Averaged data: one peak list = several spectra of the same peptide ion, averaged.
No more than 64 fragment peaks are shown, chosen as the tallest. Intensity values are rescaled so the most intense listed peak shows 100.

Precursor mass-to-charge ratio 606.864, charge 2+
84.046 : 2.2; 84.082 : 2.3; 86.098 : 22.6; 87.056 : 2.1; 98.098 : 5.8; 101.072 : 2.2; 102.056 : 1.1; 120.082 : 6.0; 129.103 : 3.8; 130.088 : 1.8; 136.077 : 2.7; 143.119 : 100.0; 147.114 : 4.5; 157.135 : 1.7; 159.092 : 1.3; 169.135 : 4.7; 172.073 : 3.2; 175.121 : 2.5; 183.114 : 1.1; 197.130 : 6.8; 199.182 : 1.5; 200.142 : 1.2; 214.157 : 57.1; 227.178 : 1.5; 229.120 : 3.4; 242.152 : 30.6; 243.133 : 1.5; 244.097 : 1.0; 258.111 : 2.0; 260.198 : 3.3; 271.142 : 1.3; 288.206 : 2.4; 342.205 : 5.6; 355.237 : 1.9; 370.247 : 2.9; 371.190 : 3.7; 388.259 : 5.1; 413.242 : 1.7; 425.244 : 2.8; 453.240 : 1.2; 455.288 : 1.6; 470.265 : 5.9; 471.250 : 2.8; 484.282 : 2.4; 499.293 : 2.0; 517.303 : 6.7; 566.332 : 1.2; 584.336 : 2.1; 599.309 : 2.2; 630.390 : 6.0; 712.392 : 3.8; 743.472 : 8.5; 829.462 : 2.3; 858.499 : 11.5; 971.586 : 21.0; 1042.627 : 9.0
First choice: (+57.02)-LALDLLEQIK (prob. 0.99)
Molecular formula: C55H97N13O17 | Backbone bonds with an ion: 9 of 9 | Source protein: Peptidyl-prolyl cis-trans isomerase C (ppiC, P0A9L5) | Location: 17-26
Assignments:
a1: 143.119
a2: 214.157
b2: 242.152
imm. L/I: 86.098
y8: 971.586
y7: 858.499
y9: 1042.627
y6: 743.472
y4: 517.303
y5: 630.390
b4: 470.265
internal LDL: 342.205
y3: 388.259
y1: 147.114
y1-18: 129.103
internal LEQ: 371.190
internal LD: 229.120
y2: 260.198
y3-18: 370.247
internal DLLE: 471.250
internal LLEQ: 484.282
imm. K-17: 84.082
imm. E-18: 84.046
imm. Q: 101.072
internal EQ: 258.111
y4-18: 499.293
b3: 355.237
y1-17: 130.088
internal ALDL: 413.242
internal LDLL: 455.288
internal LL: 227.178
internal LE: 243.133
internal LL-28: 199.182
imm. E: 102.056

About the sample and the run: Biological source: Escherichia coli. Tandem mass spectra were obtained by HCD.